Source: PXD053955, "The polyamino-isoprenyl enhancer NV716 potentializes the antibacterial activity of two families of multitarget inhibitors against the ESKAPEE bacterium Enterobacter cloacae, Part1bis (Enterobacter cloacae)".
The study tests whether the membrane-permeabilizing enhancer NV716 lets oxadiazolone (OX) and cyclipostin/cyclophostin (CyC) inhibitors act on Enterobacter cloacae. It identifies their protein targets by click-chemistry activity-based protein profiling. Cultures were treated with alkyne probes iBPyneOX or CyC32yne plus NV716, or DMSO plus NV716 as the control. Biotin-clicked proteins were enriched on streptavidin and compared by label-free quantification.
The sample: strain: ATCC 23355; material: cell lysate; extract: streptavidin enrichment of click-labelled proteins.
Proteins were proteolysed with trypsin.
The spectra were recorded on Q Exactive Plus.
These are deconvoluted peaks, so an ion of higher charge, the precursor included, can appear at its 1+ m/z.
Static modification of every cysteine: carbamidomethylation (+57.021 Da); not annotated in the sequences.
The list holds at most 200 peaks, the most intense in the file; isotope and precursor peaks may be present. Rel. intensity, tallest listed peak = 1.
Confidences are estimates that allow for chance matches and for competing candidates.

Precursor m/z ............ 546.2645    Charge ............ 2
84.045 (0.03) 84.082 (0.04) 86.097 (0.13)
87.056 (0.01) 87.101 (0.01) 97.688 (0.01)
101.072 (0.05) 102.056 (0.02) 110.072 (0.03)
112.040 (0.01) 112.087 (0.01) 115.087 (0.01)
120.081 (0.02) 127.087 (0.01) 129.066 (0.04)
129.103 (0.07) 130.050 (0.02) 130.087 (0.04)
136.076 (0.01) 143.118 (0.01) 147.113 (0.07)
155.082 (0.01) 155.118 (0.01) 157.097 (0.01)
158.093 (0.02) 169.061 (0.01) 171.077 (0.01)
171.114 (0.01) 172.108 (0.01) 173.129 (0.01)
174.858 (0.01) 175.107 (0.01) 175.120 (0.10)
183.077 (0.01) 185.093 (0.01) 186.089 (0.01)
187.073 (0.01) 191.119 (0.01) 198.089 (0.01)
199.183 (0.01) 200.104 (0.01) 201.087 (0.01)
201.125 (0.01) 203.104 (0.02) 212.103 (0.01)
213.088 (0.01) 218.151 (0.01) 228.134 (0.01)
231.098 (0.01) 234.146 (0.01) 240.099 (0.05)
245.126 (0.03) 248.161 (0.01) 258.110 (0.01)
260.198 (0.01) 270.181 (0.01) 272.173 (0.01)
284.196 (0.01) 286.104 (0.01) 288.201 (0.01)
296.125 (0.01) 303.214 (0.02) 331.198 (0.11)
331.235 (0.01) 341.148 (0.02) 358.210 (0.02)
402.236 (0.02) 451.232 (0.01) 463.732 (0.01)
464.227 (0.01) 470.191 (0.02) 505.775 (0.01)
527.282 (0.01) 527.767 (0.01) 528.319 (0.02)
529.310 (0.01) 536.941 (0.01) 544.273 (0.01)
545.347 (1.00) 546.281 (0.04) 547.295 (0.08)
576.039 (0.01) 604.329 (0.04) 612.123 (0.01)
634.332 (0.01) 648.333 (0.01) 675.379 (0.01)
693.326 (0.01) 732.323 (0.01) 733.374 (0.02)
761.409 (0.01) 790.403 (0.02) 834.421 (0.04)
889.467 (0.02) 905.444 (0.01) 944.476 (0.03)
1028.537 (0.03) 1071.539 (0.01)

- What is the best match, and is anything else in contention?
  1) [Acetyl]-SQTETTAPSK [99%]

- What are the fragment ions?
  immonium E-H2O at 84.05, immonium K-NH3 at 84.08, immonium Q at 101.07, a1 at 102.06, y1-H2O at 129.10, b1 at 130.05, y1-NH3 at 130.09, y1 at 147.11, y2 at 234.15, b2-H2O at 240.10, b2 at 258.11, y3 at 331.20, b3-H2O at 341.15, y4 at 402.24, b4-H2O at 470.19, y6 at 604.33, y7 at 733.37, y8 at 834.42, y9-H2O at 944.48

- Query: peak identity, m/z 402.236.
  That's y4 at m/z 402.236, in other words the last 4 residues (APSK), charge 1+.

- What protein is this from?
  Phosphotransferase RcsD (rcsD, A0ABD0BS54), residues 2 to 11 (not unique: other genes encoding it, 2).

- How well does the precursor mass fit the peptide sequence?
  Calc. m/z 546.2644, error +0.2 ppm.

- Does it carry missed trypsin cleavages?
  No site was missed.